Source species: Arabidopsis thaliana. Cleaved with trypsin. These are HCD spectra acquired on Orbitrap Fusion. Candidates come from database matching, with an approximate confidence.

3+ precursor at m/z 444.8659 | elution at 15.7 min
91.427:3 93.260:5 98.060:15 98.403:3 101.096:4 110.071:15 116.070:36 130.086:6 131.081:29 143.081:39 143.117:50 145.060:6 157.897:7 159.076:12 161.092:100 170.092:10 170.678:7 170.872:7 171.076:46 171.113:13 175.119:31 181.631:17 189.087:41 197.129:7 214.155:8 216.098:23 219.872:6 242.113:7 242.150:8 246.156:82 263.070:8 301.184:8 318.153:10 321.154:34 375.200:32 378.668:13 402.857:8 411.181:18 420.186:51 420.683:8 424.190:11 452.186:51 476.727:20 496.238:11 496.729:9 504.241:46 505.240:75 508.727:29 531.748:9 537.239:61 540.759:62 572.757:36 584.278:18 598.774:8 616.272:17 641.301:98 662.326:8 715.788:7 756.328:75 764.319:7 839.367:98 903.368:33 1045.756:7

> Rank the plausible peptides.
TSAGIM(+15.99)DHEEAR
Conf.: 99%
Other possibilities: n/a

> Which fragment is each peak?
110.071 H immonium
131.081 int(SA-CO)
143.117 int(GI-CO)
159.076 int(SA)
161.092 a2
171.076 b2-H2O
171.113 int(GI)
175.119 y1
189.087 b2
216.098 int(SAG)
242.113 b3-H2O
242.150 int(AGI)
246.156 y2
263.070 int(M(+15.99)D)
321.154 y5++
375.200 y3
378.668 y6++
411.181 y11+++
420.186 y7-CH4SO++
452.186 y7++
476.727 y8-CH4SO++
504.241 y4
505.240 y9-CH4SO++
508.727 y8++
537.239 y9++
540.759 y10-CH4SO++
572.757 y10++
616.272 y11++
641.301 y5
756.328 y6
839.367 y7-CH4SO
903.368 y7